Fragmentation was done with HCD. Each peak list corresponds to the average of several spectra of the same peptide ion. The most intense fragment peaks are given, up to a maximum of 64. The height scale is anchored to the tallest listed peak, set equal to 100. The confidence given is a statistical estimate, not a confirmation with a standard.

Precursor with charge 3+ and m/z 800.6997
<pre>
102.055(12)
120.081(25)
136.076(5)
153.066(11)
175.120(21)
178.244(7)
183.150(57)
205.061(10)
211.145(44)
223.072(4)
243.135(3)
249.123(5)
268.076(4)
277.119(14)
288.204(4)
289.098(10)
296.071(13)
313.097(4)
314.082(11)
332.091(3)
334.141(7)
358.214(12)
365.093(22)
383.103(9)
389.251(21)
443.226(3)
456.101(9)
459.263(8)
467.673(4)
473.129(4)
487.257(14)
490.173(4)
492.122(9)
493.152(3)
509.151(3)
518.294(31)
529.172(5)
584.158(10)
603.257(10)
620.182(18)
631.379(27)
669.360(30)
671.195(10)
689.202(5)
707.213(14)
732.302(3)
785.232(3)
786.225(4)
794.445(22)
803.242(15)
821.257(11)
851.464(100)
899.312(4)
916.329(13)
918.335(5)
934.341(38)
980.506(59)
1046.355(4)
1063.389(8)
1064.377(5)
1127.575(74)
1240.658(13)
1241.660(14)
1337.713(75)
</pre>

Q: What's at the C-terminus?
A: Arginine, R.

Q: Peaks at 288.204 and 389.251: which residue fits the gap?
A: Observed difference: 101.047. Matching residue: threonine (T). Residue mass: 101.048.

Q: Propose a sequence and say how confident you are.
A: (ac)-EC(cam)C(cam)QSNLEPLFEGYIETLR
Confidence in the match: 0.99

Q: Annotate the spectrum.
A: immonium E (102.06), immonium F (120.08), immonium Y (136.08), y1 (175.12), internal PL-CO (183.15), internal PL (211.15), internal LE (243.14), internal FE-CO (249.12), internal FE (277.12), y2 (288.20), internal C(cam)Q (289.10), b2-H2O (314.08), b2 (332.09), internal FEG (334.14), internal PLF (358.21), y3 (389.25), internal QSNL (443.23), internal EPLF (487.26), internal C(cam)QSN (490.17), b3 (492.12), y4 (518.29), b4 (620.18), y5 (631.38), y11²⁺ (669.36), b5-H2O (689.20), b5 (707.21), y6 (794.45), b6-H2O (803.24), b6 (821.26), y7 (851.46), b7-H2O (916.33), b7 (934.34), y8 (980.51), b8-NH3 (1046.36), b8 (1063.39), b8 iso1 (1064.38), y9 (1127.58), y10 (1240.66), y10 iso1 (1241.66), y11 (1337.71)